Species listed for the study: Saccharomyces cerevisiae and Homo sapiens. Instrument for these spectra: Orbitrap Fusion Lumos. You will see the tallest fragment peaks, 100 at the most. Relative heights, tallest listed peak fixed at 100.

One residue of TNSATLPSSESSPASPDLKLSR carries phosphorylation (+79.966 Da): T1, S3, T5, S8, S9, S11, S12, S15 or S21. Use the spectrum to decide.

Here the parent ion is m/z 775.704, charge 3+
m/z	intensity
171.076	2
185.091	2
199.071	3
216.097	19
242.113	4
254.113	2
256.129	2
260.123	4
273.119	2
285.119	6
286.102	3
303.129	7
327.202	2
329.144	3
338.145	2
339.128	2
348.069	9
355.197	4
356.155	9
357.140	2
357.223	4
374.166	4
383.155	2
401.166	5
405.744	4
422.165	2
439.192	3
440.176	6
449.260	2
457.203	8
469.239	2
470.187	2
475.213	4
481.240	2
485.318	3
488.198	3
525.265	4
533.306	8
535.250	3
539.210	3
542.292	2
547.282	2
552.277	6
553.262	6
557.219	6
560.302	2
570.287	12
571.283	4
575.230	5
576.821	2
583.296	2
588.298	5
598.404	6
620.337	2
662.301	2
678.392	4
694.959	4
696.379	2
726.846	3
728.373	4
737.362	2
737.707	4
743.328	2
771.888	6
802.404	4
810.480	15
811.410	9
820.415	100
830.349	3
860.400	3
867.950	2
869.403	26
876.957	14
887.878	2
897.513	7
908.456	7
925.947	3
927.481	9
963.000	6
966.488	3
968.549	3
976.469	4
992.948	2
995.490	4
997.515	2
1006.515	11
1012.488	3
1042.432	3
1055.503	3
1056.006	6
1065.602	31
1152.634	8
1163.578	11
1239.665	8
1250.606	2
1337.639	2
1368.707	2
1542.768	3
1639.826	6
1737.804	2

The modification is assigned to S21: TNSATLPSSESSPASPDLKLS[+79.9663]R. The ion evidence from y5 at 696.379, y6 at 811.410 and y7 at 908.456 matches a modified S21 and not a modification on S15. The evidence from y6 at 811.410, y7 at 908.456 and y10 at 1163.578 fits S21 and not S12. When tested against y6 at 811.410, y7 at 908.456 and y10 at 1163.578, the placement at S21 holds and the placement at S11 does not.

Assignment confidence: 0.99
Fragment assignments:
185.091  int(PS)
199.071  b2-NH3
216.097  b2
242.113  int(SAT-H2O)
256.129  int(SPA)
260.123  int(SAT)
273.119  int(NSA)
285.119  b3-H2O
286.102  b3-NH3
303.129  b3
356.155  b4-H2O
357.140  b4-NH3
357.223  y3-H3PO4
374.166  b4
401.166  int(PSSE)
405.744  y7-H3PO4++
449.260  y8-H3PO4++
457.203  b5-H2O
475.213  b5
485.318  y4-H3PO4
488.198  int(PSSES)
533.306  y10-H3PO4++
560.302  a6
570.287  b6-H2O
571.283  b6-H2O iso1
575.230  int(PSSESS)
576.821  y11-H3PO4++
583.296  y4
588.298  b6
598.404  y5-H3PO4
620.337  y12-H3PO4++
696.379  y5
728.373  y14-H3PO4++
771.888  y15-H3PO4++
810.480  y7-H3PO4
811.410  y6
820.415  y16-H3PO4++
860.400  y16-H2O++
869.403  y16++
876.957  y17-H3PO4++
897.513  y8-H3PO4
908.456  y7
925.947  y17++
927.481  y18-H3PO4++
963.000  y19-H3PO4++
968.549  y9-H3PO4
976.469  y18++
995.490  y8
1006.515  y20-H3PO4++
1055.503  y20++
1056.006  y20++ iso1
1065.602  y10-H3PO4
1152.634  y11-H3PO4
1163.578  y10
1239.665  y12-H3PO4
1250.606  y11
1337.639  y12
1368.707  y13-H3PO4
1542.768  y15-H3PO4
1639.826  y16-H3PO4
1737.804  y16